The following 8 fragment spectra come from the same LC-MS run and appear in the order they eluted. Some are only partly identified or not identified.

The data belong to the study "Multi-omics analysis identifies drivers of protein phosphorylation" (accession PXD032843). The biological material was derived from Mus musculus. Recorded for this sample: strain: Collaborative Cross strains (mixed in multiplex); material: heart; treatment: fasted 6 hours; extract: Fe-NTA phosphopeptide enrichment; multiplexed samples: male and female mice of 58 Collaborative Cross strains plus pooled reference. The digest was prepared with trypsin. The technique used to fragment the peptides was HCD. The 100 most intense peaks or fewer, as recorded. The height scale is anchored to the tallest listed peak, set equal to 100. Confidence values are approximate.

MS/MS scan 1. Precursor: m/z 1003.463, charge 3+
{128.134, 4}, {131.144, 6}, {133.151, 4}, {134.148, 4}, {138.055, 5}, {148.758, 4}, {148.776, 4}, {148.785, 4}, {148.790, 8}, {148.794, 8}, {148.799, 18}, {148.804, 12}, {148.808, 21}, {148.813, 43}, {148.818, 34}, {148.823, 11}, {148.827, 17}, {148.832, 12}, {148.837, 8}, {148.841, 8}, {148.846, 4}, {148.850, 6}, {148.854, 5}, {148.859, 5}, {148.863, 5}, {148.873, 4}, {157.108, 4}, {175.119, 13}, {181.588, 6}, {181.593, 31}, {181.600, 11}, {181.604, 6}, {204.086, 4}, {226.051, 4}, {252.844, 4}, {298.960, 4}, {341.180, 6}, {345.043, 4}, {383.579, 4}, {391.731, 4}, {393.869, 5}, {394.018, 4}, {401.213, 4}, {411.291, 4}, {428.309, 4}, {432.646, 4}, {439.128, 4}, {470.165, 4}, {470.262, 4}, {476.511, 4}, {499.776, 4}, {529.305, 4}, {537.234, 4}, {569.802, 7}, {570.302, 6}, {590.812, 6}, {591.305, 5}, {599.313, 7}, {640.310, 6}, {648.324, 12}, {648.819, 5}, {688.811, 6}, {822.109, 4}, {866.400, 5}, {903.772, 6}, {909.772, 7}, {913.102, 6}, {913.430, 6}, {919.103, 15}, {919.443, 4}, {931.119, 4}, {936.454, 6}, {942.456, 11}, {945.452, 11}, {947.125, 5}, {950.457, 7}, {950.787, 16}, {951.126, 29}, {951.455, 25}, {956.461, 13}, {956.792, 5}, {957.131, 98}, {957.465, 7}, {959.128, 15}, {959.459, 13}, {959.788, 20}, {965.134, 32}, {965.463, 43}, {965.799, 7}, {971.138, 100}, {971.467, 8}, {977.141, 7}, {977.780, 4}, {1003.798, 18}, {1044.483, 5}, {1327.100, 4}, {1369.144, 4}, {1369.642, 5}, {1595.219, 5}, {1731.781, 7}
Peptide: (+304.21)-SHPRPAEEYEDDAERRS(+79.97)PTPER (fairly confident, 85%); or none of these (doubtful, 15%)
Explained intensity: 7%
Protein: Titin (Ttn, A2ASS6)
Labelled peaks:
175.12,y1
648.32,y11-H3PO4²⁺
599.31,y5
590.81,y10-H3PO4²⁺
131.14,tag reporter
128.13,tag reporter
391.73,b4²⁺
133.15,tag reporter
529.31,b2
157.11,y1-H2O
134.15,tag reporter
401.21,y3

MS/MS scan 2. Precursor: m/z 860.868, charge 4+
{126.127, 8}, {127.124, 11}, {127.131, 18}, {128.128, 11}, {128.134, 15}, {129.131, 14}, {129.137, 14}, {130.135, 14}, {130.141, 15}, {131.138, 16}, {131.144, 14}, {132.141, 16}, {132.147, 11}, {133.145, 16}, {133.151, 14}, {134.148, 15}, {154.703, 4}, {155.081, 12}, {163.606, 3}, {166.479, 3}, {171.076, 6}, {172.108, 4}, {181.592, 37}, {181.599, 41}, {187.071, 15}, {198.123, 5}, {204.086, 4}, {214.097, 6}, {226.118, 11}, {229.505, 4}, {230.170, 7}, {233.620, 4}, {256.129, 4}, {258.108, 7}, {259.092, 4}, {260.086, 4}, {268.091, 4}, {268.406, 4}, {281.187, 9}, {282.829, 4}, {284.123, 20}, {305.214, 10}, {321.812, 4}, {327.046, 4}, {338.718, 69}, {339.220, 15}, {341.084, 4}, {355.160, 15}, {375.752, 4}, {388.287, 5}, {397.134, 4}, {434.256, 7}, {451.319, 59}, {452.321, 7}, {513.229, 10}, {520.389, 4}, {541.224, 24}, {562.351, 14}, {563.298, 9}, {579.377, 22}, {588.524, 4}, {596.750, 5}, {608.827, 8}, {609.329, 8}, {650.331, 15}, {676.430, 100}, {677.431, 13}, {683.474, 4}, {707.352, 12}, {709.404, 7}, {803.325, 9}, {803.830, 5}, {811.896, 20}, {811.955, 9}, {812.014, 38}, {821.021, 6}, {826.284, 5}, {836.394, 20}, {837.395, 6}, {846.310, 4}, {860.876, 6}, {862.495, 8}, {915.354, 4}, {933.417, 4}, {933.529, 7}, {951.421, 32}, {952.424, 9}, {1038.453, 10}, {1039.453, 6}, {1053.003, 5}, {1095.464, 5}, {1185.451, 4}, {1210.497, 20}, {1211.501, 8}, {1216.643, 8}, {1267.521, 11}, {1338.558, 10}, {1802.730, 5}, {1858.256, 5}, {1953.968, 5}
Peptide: (+304.21)-EESGEDSGDGASSEEEGST(+79.97)PGEAGEPQK(+304.21) (doubtful, 35%); or (+304.21)-EESGEDSGDGASS(+79.97)EEEGSTPGEAGEPQK(+304.21) (doubtful, 25%); or (+304.21)-EESGEDSGDGAS(+79.97)SEEEGSTPGEAGEPQK(+304.21) (doubtful, 20%); or (+304.21)-EESGEDSGDGASSEEEGS(+79.97)TPGEAGEPQK(+304.21) (doubtful, 20%)
The peaks do not settle the modification site.
Protein: Isoform 2 of Sarcalumenin (Srl, Q7TQ48-1)
Labelled peaks for the leading candidate:
676.43,y3
338.72,y3²⁺
451.32,y1
951.42,b6
541.22,int PGEAGE
579.38,y2
284.12,int PGE
1210.50,b9
836.39,b5
127.13,tag reporter
131.14,tag reporter
133.15,tag reporter
132.14,tag reporter
134.15,tag reporter
339.22,y3²⁺ isotope
650.33,b3
187.07,int GE
130.14,tag reporter
355.16,int EPQ
128.13,tag reporter
129.14,tag reporter
133.15,tag reporter
131.14,tag reporter
562.35,y2-NH3
130.14,tag reporter
129.13,tag reporter
677.43,y3 isotope
707.35,b4
155.08,int PG
226.12,int PQ
128.13,tag reporter
132.15,tag reporter
127.12,tag reporter
1267.52,b10
1338.56,b11
305.21,tag ion
1038.45,b7
952.42,b6 isotope
563.30,b2
608.83,y9²⁺
609.33,y9²⁺ isotope
1216.64,y9
862.50,y5
1211.50,b9 isotope
126.13,tag reporter
258.11,int GEA
933.53,y6
434.26,b1
452.32,y1 isotope
837.40,b5 isotope
1039.45,b7 isotope
1095.46,b8
198.12,int PQ-CO
259.09,int EE
933.42,b6-H2O
260.09,int DSG

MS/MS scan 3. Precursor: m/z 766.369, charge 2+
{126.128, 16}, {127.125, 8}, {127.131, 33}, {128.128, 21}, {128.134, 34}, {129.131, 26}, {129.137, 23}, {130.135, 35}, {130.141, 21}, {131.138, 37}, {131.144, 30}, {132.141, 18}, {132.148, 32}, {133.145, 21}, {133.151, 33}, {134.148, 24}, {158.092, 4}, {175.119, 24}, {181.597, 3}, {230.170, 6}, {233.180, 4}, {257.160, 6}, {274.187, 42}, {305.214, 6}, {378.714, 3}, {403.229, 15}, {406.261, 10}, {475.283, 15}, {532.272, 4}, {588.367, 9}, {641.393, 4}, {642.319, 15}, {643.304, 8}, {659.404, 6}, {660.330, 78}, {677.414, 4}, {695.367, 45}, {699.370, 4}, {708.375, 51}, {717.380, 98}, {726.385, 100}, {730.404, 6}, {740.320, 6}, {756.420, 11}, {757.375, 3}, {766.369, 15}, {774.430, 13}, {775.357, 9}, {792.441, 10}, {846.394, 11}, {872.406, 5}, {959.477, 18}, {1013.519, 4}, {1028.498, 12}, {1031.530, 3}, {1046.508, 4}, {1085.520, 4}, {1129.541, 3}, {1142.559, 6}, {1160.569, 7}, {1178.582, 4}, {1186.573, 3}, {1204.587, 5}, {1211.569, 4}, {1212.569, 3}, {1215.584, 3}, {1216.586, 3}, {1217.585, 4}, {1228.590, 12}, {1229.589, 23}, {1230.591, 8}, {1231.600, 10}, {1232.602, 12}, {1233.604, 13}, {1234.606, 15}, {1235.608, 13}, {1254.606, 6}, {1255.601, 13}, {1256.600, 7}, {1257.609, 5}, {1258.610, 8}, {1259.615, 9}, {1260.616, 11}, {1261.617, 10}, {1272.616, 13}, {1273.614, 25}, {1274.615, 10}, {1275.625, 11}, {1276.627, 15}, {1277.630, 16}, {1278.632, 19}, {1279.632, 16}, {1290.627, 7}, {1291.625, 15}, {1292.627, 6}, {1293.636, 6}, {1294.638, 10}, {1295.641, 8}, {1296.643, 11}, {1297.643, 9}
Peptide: (+304.21)-TS(+79.97)LADQEEVR (confident, 99%)
Explained intensity: 55%
Protein: Phospholipid-transporting ATPase IA (Atp8a1, P70704)
Labelled peaks:
717.38,p-H3PO4²⁺
660.33,y5
274.19,y2
131.14,tag reporter
130.14,tag reporter
128.13,tag reporter
127.13,tag reporter
133.15,tag reporter
132.15,tag reporter
131.14,tag reporter
129.13,tag reporter
175.12,y1
134.15,tag reporter
129.14,tag reporter
133.15,tag reporter
130.14,tag reporter
128.13,tag reporter
959.48,y8
132.14,tag reporter
126.13,tag reporter
642.32,y5-H2O
475.28,b2-H3PO4
403.23,y3
766.37,p²⁺
774.43,b5-H3PO4
1028.50,y9-H3PO4
846.39,y7
406.26,b1
775.36,y6
588.37,b3-H3PO4
127.13,tag reporter
643.30,y5-NH3
1160.57,b8-H3PO4
257.16,y2-NH3
659.40,b4-H3PO4
305.21,tag ion
872.41,b5
532.27,y4
158.09,y1-NH3
1031.53,b7-H3PO4
757.38,b4

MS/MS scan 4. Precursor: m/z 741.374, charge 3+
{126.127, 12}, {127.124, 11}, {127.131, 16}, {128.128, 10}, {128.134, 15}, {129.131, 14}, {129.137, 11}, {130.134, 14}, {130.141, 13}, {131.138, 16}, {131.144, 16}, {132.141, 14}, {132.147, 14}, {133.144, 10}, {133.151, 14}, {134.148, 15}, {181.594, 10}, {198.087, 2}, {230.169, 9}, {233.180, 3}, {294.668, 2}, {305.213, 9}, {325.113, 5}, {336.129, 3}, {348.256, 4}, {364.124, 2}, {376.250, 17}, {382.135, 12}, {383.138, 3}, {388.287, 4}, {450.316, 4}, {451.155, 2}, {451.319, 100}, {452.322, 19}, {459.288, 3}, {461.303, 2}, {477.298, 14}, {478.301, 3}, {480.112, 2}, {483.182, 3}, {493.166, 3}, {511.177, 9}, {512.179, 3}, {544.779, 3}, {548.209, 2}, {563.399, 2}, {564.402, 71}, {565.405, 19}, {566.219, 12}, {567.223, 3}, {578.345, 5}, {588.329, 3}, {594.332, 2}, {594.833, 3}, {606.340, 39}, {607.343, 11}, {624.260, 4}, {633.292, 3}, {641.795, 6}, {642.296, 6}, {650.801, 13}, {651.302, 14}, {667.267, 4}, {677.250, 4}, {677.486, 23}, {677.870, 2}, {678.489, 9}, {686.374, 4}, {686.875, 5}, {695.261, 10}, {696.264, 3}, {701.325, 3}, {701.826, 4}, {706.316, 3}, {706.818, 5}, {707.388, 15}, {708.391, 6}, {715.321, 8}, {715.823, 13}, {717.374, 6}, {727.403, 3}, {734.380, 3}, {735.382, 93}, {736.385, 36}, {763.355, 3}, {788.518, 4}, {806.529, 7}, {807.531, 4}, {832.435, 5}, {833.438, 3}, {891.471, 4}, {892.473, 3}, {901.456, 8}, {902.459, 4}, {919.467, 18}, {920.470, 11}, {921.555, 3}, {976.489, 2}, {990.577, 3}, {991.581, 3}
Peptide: (+304.21)-ATEEPSGTGS(+79.97)DELIK(+304.21) (leaning, 70%); or (+304.21)-ATEEPSGT(+79.97)GSDELIK(+304.21) (doubtful, 25%)
The peaks do not settle the modification site.
Protein: Caveolae-associated protein 1 (Cavin1, O54724)
Labelled peaks for the leading candidate:
451.32,y1
735.38,b4
564.40,y2
606.34,b3
736.39,b4 isotope
677.49,y3
452.32,y1 isotope
565.41,y2 isotope
919.47,b6
376.25,b1
127.13,tag reporter
131.14,tag reporter
131.14,tag reporter
128.13,tag reporter
134.15,tag reporter
707.39,a4
133.15,tag reporter
129.13,tag reporter
132.14,tag reporter
477.30,b2
130.13,tag reporter
132.15,tag reporter
130.14,tag reporter
126.13,tag reporter
920.47,b6 isotope
129.14,tag reporter
127.12,tag reporter
607.34,b3 isotope
133.14,tag reporter
128.13,tag reporter
678.49,y3 isotope
305.21,tag ion
901.46,b6-H2O
806.53,y4
708.39,a4 isotope
717.37,b4-H2O
832.44,b5
578.35,a3
788.52,y4-H2O
807.53,y4 isotope
891.47,a6
348.26,a1
902.46,b6-H2O isotope
544.78,y6²⁺
478.30,b2 isotope
588.33,b3-H2O
892.47,a6 isotope
459.29,b2-H2O
833.44,b5 isotope
990.58,y6-H3PO4
921.56,y5
991.58,y6-H3PO4 isotope
976.49,b7

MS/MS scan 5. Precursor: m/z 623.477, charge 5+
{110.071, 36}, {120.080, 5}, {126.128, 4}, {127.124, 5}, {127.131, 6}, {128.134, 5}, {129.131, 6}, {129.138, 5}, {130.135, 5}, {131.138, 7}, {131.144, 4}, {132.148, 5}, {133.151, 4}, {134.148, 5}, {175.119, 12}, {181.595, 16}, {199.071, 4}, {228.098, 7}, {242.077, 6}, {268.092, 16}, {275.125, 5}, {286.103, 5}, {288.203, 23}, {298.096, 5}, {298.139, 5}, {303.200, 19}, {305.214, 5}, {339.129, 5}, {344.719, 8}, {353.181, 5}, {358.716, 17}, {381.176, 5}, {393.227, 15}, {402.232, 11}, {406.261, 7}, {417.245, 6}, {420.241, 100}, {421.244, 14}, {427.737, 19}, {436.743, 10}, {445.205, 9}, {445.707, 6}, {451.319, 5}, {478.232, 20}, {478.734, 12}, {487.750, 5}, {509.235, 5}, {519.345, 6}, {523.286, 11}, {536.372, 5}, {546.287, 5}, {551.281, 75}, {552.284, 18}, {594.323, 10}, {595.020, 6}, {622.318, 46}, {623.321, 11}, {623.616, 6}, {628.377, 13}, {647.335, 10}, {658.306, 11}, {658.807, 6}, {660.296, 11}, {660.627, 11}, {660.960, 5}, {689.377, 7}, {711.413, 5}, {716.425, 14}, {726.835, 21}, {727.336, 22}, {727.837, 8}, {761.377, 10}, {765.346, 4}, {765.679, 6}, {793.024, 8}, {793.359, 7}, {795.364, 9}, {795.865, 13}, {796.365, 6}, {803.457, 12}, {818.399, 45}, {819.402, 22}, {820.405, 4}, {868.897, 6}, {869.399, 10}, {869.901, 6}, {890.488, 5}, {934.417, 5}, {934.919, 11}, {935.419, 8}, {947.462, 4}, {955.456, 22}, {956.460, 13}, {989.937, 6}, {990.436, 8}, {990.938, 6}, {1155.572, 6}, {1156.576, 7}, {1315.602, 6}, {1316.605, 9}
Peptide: (+304.21)-DMAT(+79.97)SDIQMFHHC(+57.02)SIHGNTEELR (leaning, 70%); or (+304.21)-DMATS(+79.97)DIQMFHHC(+57.02)SIHGNTEELR (doubtful, 30%)
The peaks do not settle the modification site.
Protein: Alpha-sarcoglycan (Sgca, P82350)
Labelled peaks for the leading candidate:
420.24,b1
551.28,b2
818.40,y7
110.07,immonium H
288.20,y2
727.34,y12²⁺ isotope
819.40,y7 isotope
955.46,y8
726.84,y12²⁺
478.23,y8²⁺
552.28,b2 isotope
421.24,b1 isotope
956.46,y8 isotope
795.87,y13²⁺ isotope
478.73,y8²⁺ isotope
175.12,y1
523.29,a2
658.31,y11²⁺
761.38,y6
594.32,a3
869.40,y14²⁺ isotope
647.34,y5
795.36,y13²⁺
1316.61,y11 isotope
727.84,y12²⁺ 2nd isotope
990.44,y16-NH3²⁺ isotope
1156.58,y10 isotope
131.14,tag reporter
989.94,y16-NH3²⁺
1315.60,y11
1155.57,y10
129.13,tag reporter
990.94,y16-NH3²⁺ 2nd isotope
417.25,y3
868.90,y14²⁺
127.13,tag reporter
796.37,y13²⁺ 2nd isotope
658.81,y11²⁺ isotope
869.90,y14²⁺ 2nd isotope
275.13,int HH
134.15,tag reporter
298.10,int HC(+57.02)
128.13,tag reporter
129.14,tag reporter
934.42,y15²⁺
546.29,y4
120.08,immonium F
132.15,tag reporter
305.21,tag ion
127.12,tag reporter
130.14,tag reporter
131.14,tag reporter
126.13,tag reporter
820.41,y7 2nd isotope
133.15,tag reporter

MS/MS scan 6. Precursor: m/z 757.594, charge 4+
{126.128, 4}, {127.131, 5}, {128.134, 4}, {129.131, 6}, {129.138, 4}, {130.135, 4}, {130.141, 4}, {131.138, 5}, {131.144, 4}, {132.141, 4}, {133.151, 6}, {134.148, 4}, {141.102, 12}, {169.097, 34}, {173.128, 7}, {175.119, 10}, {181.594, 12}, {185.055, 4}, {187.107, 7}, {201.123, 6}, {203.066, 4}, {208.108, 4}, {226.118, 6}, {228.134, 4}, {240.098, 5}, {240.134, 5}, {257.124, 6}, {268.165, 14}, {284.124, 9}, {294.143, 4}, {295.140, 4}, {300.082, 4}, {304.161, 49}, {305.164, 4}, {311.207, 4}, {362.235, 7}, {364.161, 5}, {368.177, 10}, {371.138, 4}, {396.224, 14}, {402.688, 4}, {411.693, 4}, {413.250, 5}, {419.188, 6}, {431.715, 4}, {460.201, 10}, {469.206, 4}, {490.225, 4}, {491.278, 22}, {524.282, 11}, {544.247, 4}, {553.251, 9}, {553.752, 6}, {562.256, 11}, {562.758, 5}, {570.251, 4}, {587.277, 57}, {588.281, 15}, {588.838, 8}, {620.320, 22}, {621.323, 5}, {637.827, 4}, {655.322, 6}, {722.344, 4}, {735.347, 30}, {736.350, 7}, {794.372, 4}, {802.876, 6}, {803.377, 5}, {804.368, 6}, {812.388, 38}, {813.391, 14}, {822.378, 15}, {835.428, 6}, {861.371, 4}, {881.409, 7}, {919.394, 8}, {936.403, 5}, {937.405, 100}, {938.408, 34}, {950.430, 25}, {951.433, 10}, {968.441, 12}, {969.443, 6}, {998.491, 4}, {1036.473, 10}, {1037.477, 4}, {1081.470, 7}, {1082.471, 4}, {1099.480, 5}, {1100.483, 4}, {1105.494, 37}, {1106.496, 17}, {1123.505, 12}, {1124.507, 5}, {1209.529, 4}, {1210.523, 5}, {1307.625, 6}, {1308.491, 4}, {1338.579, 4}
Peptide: (+304.21)-GEEDSDVSLAPAVQQMSS(+79.97)PQPADER (fairly confident, 95%)
Explained intensity: 78%
Protein: RNA-binding protein 20 (Rbm20, Q3UQS8)
Labelled peaks:
937.41,b6
587.28,y5
304.16,y2
812.39,y7
1105.49,b8-H2O
938.41,b6 isotope
169.10,int AP
735.35,b4
491.28,b2
620.32,b3
1106.50,b8-H2O isotope
822.38,b5
588.28,y5 isotope
813.39,y7 isotope
268.17,int PAV
396.22,int PAVQ
1123.51,b8
968.44,y9-H3PO4
141.10,int AP-CO
524.28,int PAVQQ
1036.47,b7
175.12,y1
284.12,int PAD
919.39,b6-H2O
173.13,int SL-CO
881.41,y8-H3PO4
362.24,b1
187.11,int VS
736.35,b4 isotope
129.13,tag reporter
257.12,int QQ
969.44,y9-H3PO4 isotope
655.32,int PAVQQM
1307.63,b10
804.37,b5-H2O
201.12,int SL
226.12,int PQ
133.15,tag reporter
419.19,y3
621.32,b3 isotope
240.13,int APA
127.13,tag reporter
1124.51,b8 isotope
131.14,tag reporter
1099.48,y10-H3PO4
570.25,y5-NH3
131.14,tag reporter
203.07,int DS
130.14,tag reporter
305.16,y2 isotope
1100.48,y10-H3PO4 isotope
794.37,y7-H2O
129.14,tag reporter
490.23,y4
130.14,tag reporter
1308.49,y11-NH3
185.06,int DS-H2O
128.13,tag reporter
134.15,tag reporter
228.13,int VQ
132.14,tag reporter
126.13,tag reporter
294.14,y5²⁺
1037.48,b7 isotope

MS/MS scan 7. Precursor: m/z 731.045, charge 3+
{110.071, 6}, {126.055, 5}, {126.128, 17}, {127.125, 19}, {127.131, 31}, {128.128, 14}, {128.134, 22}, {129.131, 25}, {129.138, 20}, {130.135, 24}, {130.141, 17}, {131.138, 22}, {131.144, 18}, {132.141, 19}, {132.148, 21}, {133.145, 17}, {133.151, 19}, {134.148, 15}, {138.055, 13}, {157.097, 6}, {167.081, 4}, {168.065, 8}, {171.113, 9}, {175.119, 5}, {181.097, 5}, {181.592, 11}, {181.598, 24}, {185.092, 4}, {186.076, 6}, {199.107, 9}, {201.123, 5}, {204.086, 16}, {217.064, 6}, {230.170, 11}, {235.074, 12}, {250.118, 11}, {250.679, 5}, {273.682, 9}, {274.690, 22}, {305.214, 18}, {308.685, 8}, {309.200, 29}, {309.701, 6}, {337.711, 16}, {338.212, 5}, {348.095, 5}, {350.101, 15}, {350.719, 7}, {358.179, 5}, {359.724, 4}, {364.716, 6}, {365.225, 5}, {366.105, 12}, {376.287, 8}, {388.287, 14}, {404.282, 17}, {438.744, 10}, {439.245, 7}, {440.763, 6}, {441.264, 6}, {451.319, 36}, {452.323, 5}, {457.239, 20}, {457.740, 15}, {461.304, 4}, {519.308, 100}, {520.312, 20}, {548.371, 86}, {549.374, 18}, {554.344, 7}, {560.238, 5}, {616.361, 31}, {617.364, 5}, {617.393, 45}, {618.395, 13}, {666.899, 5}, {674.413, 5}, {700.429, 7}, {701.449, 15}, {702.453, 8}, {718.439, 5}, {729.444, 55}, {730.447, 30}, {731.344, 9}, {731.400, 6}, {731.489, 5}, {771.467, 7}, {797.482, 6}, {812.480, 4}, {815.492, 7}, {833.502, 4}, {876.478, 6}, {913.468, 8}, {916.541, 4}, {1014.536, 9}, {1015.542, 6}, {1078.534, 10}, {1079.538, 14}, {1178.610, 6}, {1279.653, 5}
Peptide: (+304.21)-VDPIM(+15.99)SDVTPTS(+79.97)PK(+304.21) (confident, 99%)
Explained intensity: 78%
Protein: Nascent polypeptide-associated complex subunit alpha, muscle-specific form (Naca, P70670)
Labelled peaks:
519.31,b2
548.37,y2
729.44,b4
617.39,y3-H3PO4
451.32,y1
616.36,b3
127.13,tag reporter
730.45,b4 isotope
309.20,y3-H3PO4²⁺
129.13,tag reporter
130.14,tag reporter
274.69,y2²⁺
128.13,tag reporter
131.14,tag reporter
132.15,tag reporter
457.24,y5²⁺
129.14,tag reporter
520.31,b2 isotope
132.14,tag reporter
127.13,tag reporter
133.15,tag reporter
131.14,tag reporter
549.37,y2 isotope
305.21,tag ion
133.15,tag reporter
130.14,tag reporter
126.13,tag reporter
404.28,b1
134.15,tag reporter
701.45,a4
457.74,y5²⁺ isotope
350.10,int M(+15.99)SD
128.13,tag reporter
1079.54,b7 isotope
618.40,y3-H3PO4 isotope
366.11,int PTS(+79.97)
235.07,int M(+15.99)S
1078.53,b7
1014.54,b7-CH4SO
199.11,int TP
171.11,int TP-CO
702.45,a4 isotope
913.47,y5
376.29,a1
815.49,y5-H3PO4
1015.54,b7-CH4SO isotope
217.06,int M(+15.99)S-H2O
309.70,y3-H3PO4²⁺ isotope
876.48,b5
617.36,b3 isotope
560.24,int PIM(+15.99)SD
358.18,int PIM(+15.99)
201.12,int VT
348.10,int PTS(+79.97)-H2O
452.32,y1 isotope
718.44,y4-H3PO4
181.10,int TP-H2O
812.48,b5-CH4SO
359.72,y4-H3PO4²⁺
916.54,y6-H3PO4

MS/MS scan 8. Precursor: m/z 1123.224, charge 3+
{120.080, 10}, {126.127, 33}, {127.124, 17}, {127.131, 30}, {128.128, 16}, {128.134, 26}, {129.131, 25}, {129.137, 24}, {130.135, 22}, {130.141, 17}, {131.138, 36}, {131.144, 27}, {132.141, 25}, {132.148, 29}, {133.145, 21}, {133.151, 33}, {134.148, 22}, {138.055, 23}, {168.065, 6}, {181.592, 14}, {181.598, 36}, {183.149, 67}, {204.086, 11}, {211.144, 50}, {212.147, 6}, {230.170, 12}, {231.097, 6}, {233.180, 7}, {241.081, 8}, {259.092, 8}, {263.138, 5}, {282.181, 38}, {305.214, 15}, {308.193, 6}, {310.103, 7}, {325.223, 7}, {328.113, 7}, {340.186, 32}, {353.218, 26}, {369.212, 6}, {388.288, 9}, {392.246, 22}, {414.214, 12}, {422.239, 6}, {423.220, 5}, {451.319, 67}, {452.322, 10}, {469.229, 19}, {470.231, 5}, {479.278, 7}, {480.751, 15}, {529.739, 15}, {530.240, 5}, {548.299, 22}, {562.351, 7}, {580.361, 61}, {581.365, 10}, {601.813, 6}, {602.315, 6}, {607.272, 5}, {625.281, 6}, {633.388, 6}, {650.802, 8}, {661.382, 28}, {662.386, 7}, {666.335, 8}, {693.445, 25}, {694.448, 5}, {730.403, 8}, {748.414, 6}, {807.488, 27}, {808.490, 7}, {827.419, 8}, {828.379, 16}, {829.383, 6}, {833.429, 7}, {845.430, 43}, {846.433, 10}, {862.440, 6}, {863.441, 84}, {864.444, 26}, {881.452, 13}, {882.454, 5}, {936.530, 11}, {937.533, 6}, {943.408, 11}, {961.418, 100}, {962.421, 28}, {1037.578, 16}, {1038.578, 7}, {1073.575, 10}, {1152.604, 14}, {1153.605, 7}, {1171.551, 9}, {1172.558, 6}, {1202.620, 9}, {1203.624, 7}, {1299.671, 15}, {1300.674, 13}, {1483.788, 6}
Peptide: (+304.21)-SSS(+79.97)LSDPLEESSPIAAIFDTENLEK(+304.21) (fairly confident, 95%)
Explained intensity: 80%
Protein: Desmoplakin (Dsp, E9Q557)
Labelled peaks:
961.42,b6
863.44,b6-H3PO4
183.15,int PL-CO
451.32,y1
580.36,y2
211.14,int PL
282.18,int PIA
131.14,tag reporter
126.13,tag reporter
133.15,tag reporter
340.19,int PLE
127.13,tag reporter
132.15,tag reporter
962.42,b6 isotope
661.38,b4-H3PO4
131.14,tag reporter
807.49,y4
864.44,b6-H3PO4 isotope
128.13,tag reporter
353.22,int PIAA
129.13,tag reporter
132.14,tag reporter
693.45,y3
129.14,tag reporter
134.15,tag reporter
130.14,tag reporter
548.30,b3-H3PO4
392.25,b1
133.15,tag reporter
469.23,int PLEE
130.14,tag reporter
127.12,tag reporter
828.38,b5-H2O
128.13,tag reporter
1037.58,y6
305.21,tag ion
1299.67,y8
1152.60,y7
1300.67,y8 isotope
943.41,b6-H2O
936.53,y5
452.32,y1 isotope
120.08,immonium F
581.37,y2 isotope
1073.58,b8-H3PO4
1171.55,b8
1202.62,b9-H3PO4
259.09,int EE
241.08,int EE-H2O
479.28,b2
1038.58,y6 isotope
1153.61,y7 isotope
562.35,y2-H2O
1203.62,b9-H3PO4 isotope
662.39,b4-H3PO4 isotope
808.49,y4 isotope
829.38,b5-H2O isotope
748.41,b5-H3PO4
369.21,int SPIA
1172.56,b8 isotope
1483.79,y10
937.53,y5 isotope
231.10,int TE
212.15,int PL isotope
694.45,y3 isotope
470.23,int PLEE isotope